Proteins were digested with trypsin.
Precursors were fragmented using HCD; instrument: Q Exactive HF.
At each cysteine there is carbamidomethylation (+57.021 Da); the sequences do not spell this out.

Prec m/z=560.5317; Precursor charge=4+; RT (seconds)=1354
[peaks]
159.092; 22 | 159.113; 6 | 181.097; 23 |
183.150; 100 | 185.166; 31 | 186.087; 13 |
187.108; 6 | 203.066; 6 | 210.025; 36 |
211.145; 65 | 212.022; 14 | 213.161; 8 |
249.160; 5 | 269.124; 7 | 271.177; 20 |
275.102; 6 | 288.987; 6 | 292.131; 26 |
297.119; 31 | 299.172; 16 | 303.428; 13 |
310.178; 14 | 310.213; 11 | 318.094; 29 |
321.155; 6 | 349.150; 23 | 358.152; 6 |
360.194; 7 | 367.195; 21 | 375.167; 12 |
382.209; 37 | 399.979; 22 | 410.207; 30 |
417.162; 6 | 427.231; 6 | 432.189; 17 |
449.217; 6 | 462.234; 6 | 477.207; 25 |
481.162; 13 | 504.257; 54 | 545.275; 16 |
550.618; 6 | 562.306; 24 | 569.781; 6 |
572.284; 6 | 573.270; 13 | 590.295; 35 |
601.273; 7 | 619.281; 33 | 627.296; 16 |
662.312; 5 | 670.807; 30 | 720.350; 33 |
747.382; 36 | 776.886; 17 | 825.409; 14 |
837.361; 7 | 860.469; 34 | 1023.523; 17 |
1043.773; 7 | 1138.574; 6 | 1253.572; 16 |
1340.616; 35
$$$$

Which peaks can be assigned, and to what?
310.18	y(2) +YK
367.20	y(3) +G
504.26	y(4) +H
619.28	y(5) +D
747.38	y(6) +K
860.47	y(7) +L
1023.52	y(8) +Y
1138.57	y(9) +D
569.78	y(9)(2+)
1253.57	y(10) +D
627.30	y(10)(2+)
1340.62	y(11) +S
670.81	y(11)(2+)
720.35	y(12)(2+) +V
776.89	y(13)(2+) +L
825.41	y(14)(2+) +P
550.62	y(14)(3+)
292.13	b(2) +YQ
349.15	b(3) +G
477.21	b(5) +AG
590.30	b(6) +I
601.27	y(5)-H2O
275.10	b(2)-NH3
572.28	b(6)-H2O
573.27	b(6)-NH3
321.16	a(3)
449.22	a(5)
159.11	internal VS-CO
183.15	internal IP-CO
185.17	internal LV-CO
186.09	internal QG
187.11	internal VS
203.07	internal SD
211.15	internal IP
213.16	internal LV
299.17	internal GAGI
310.21	internal PLV
318.09	internal SDD
358.15	internal HGY
417.16	internal VSDD

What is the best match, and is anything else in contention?
YQGAGIPLVSDDYLKDHGYK (0.99)

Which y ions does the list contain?
y2, y3, y4, y5, y6, y7, y8, y9, y10, y11, y12, y13 and y14.